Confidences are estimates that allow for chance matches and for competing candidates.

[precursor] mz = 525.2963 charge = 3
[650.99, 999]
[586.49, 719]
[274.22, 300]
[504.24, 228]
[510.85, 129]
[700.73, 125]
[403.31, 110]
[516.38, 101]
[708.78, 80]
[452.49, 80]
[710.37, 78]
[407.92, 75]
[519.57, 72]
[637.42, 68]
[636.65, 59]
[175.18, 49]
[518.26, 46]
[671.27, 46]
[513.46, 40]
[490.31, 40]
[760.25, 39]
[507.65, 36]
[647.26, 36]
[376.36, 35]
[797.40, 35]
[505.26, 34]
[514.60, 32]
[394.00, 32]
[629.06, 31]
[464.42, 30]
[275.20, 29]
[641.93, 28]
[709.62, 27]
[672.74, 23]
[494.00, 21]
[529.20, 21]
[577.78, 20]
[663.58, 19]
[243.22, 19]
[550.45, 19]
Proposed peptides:
* [+229.1629]-VRVTELEDEVR - 0.99
PTMs: a TMT 6/10/11-plex tag on the N-terminus; Elemental formula: C64[13C]4H117N18[15N]O23; Calculated mass: 1572.8674 Da; Error: -0.2 ppm; Explained intensity: 62%; Cleavages seen: 6 of 10; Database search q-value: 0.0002
Labelled peaks: 175.18 [y(1)], 274.22 [y(2)], 403.31 [y(3)], 518.26 [y(4)], 647.26 [y(5)], 407.92 [b(5)^2+], 464.42 [b(6)^2+], 586.49 [b(8)^2+], 650.99 [b(9)^2+], 700.73 [b(10)^2+]

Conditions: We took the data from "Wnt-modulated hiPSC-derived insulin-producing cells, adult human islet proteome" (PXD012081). Sample from Homo sapiens. Recorded for this sample: run type: fraction series; material: hiPSC-derived pancreatic endocrine cells and adult pancreatic islets (mixed in TMT pool); extract: basic pH reversed-phase peptide fraction. Enzymatic digestion was performed using trypsin. Spectra from Orbitrap Fusion, fragmentation method CID. MS2 resolution: low (0.5 m/z tolerance).